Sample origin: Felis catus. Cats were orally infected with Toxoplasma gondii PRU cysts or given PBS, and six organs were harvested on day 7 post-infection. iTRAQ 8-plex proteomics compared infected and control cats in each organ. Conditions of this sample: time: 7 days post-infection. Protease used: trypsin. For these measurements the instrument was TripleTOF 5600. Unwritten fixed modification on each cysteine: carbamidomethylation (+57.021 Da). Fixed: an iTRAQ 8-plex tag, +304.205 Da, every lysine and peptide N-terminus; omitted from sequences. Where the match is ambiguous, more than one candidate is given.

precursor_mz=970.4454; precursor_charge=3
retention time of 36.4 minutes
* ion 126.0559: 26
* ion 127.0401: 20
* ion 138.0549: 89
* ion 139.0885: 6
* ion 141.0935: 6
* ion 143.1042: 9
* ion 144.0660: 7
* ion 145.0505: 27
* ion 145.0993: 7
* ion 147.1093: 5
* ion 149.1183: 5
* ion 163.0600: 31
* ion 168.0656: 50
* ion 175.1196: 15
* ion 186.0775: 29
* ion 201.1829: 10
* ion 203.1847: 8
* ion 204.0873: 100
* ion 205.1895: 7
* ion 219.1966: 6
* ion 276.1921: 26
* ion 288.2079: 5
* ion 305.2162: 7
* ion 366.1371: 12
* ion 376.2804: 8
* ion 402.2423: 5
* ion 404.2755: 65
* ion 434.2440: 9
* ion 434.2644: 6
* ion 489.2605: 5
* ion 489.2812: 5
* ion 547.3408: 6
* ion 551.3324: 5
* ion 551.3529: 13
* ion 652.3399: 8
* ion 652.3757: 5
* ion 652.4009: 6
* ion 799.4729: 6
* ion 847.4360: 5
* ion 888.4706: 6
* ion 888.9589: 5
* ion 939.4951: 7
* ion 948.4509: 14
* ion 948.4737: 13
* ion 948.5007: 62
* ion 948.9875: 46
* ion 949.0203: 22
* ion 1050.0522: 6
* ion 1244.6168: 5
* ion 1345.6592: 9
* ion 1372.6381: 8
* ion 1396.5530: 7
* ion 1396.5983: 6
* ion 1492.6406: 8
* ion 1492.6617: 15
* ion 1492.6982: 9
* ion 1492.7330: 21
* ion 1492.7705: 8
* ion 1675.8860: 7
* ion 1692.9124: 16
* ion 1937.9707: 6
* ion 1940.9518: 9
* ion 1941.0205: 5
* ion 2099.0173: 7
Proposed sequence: VFTFQN(HexNAc2Hex5)YSNLR (probable)
Modifications: an N-glycan of composition HexNAc2Hex5 on N6
Elemental formula: C117[13C]7H193N22[15N]O56
Precursor error: -0.8 ppm
Bonds covered: 9 of 10
Precursor neutral mass: 2908.314 Da
Fragment annotation: y1 = 175.1196; y2 = 288.2079; y3 = 402.2423; y4 = 489.2812; y5 = 652.3399; b1 = 404.2755; b2 = 551.3529; b3 = 652.4009; b4 = 799.4729; a1 = 376.2804; ox HexNAc fragment = 138.0549; ox HexNAc fragment = 144.0660; ox HexNAc-2H2O = 168.0656; ox HexNAc-H2O = 186.0775; ox HexNAc = 204.0873; ox HexHexNAc = 366.1371; Y1^2+ = 948.5007; Y2^2+ = 1050.0522; Y0 = 1692.9124; whole tag = 305.2162